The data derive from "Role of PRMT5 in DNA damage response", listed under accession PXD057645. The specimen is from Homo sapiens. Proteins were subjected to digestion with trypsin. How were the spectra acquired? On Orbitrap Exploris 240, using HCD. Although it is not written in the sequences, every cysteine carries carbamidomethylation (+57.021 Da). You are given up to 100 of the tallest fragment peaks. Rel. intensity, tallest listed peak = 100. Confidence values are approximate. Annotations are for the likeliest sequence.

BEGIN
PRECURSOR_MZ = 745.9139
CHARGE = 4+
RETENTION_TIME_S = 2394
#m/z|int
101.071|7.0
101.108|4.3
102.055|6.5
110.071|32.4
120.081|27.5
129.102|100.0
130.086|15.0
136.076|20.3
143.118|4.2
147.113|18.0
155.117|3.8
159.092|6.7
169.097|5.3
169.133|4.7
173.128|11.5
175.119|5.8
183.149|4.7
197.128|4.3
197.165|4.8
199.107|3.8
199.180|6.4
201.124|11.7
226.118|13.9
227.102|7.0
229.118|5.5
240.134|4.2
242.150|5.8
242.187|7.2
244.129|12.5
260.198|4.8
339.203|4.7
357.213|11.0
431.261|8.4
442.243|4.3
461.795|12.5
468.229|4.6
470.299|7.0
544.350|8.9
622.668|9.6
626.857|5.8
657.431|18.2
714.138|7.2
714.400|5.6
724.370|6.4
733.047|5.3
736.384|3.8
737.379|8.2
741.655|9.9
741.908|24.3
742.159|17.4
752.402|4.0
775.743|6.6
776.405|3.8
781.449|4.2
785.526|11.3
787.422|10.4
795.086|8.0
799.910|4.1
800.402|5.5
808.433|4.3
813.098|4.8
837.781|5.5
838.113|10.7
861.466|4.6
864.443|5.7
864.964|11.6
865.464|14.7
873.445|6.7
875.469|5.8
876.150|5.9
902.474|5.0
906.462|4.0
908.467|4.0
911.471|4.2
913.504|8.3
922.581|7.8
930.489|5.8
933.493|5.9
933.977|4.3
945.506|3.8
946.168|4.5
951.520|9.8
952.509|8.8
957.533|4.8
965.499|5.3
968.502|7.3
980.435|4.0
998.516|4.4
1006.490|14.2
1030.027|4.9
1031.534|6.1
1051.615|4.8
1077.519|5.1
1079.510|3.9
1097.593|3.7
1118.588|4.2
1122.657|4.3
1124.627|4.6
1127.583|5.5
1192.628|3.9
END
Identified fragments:
mz,ion
147.113,y1+
260.198,y2+
431.261,y4+
544.350,y5+
657.431,y6+
785.526,y7+
922.581,y8+
461.795,y8++
1051.615,y9+
1122.657,y10+
864.964,y16++
933.493,y17++
622.668,y17+++
1118.588,y20++
795.086,y21+++
837.781,y22+++
875.469,y23+++
951.520,y25+++
244.129,b2+
357.213,b3+
470.299,b4+
626.857,b10++
799.910,b14++
873.445,b15++
965.499,b17++
1030.027,b18++
813.098,b21+++
945.506,b25+++
129.102,y1-H2O+
130.086,y1-NH3+
242.187,y2-H2O+
226.118,b2-H2O+
227.102,b2-NH3+
339.203,b3-H2O+
864.443,b15-H2O++
101.108,a1+
741.655,p-NH3++++
201.124,internal-DI-CO
229.118,internal-DI
242.150,internal-LQ
101.071,imm(Q)
102.055,imm(E)
110.071,imm(H)
120.081,imm(F)
741.908,p-NH3++++ isotope
742.159,p-NH3++++ 2nd isotope
838.113,y22+++ isotope
865.464,y16++ isotope
Best match: KDIIKFLQEHGSDSFLAEHKLLGNIK - confident, 99%
Molecular formula: C136H218N36O39 | Monoisotopic mass: 2979.6182 Da | Bond coverage: 19 of 25 | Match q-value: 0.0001 | Source protein: Peptidyl-prolyl cis-trans isomerase FKBP3 (FKBP3, Q00688) | Residues: 23-48 | Stretches of unproven order: L7-E9, G11-S14, G23-N24